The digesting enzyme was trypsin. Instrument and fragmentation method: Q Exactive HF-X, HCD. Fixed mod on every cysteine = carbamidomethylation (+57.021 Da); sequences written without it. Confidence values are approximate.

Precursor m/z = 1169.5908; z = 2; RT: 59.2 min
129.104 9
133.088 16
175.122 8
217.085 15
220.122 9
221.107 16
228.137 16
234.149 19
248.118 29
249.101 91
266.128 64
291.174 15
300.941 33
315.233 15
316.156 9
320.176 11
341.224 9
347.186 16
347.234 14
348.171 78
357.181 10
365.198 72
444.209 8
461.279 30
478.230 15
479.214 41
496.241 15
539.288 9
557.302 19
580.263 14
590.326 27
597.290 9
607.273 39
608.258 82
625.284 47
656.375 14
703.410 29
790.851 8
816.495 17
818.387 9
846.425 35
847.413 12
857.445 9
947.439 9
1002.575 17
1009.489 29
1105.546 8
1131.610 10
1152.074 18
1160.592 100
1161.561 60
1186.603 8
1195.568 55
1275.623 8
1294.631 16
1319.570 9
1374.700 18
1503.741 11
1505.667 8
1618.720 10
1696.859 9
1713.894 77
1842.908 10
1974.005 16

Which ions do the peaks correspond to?
234.149 y2; 347.234 y3; 461.279 y4; 590.326 y5; 703.410 y6; 816.495 y7; 1002.575 y8; 1131.610 y9; 1374.700 y11; 1503.741 y12; 1713.894 y14; 857.445 y14^2; 1842.908 y15; 1974.005 y16; 1105.546 y18^2; 266.128 b2; 365.198 b3; 496.241 b4; 625.284 b5; 818.387 b13^2; 129.104 y1-H2O; 557.302 y9-H2O^2; 1696.859 y14-NH3; 248.118 b2-H2O; 249.101 b2-NH3; 347.186 b3-H2O; 348.171 b3-NH3; 478.230 b4-H2O; 479.214 b4-NH3; 607.273 b5-H2O; 608.258 b5-NH3; 947.439 b8-NH3; 1319.570 b11-NH3; 1505.667 b12-NH3; 1618.720 b13-NH3; 597.290 a5; 1160.592 parent-H2O^2; 228.137 internal NL; 357.181 internal LEN

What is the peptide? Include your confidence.
QHVMEPLENEEWLLENLSK, confident, 99%

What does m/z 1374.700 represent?
The identity of the m/z 1374.700 peak is y11: the last 11 residues (NEEWLLENLSK), charge 1+.

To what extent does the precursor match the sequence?
We calculate m/z 1169.5728, so the error is +15.4 ppm.